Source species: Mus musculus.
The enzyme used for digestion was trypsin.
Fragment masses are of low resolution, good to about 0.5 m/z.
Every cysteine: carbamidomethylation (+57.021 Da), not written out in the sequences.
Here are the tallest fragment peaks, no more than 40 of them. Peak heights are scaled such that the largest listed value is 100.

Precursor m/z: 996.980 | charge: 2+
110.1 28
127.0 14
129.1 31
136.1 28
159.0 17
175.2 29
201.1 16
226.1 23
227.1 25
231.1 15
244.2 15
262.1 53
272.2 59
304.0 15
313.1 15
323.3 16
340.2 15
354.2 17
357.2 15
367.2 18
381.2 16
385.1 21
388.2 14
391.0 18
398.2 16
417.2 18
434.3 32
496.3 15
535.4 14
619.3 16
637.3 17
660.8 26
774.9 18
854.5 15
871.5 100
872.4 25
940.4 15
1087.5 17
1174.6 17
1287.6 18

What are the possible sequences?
{"SALLYGTLSSEPPQDGDSR": "high"}

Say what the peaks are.
- 871.5: y8
- 272.2: b3
- 262.1: y2
- 434.3: y4
- 175.2: y1
- 136.1: immonium Y
- 872.4: y8 13C
- 385.1: b4
- 1287.6: y12
- 367.2: b4-H2O
- 417.2: y4-NH3
- 1174.6: y11
- 159.0: b2
- 1087.5: y10
- 357.2: a4
- 244.2: a3 or y2-H2O
- 535.4: y10-H2O++

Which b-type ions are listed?
b2, b3 and b4.

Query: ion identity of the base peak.
For m/z 871.5, the assignment is y8: the last 8 residues (PPQDGDSR), charge 1+.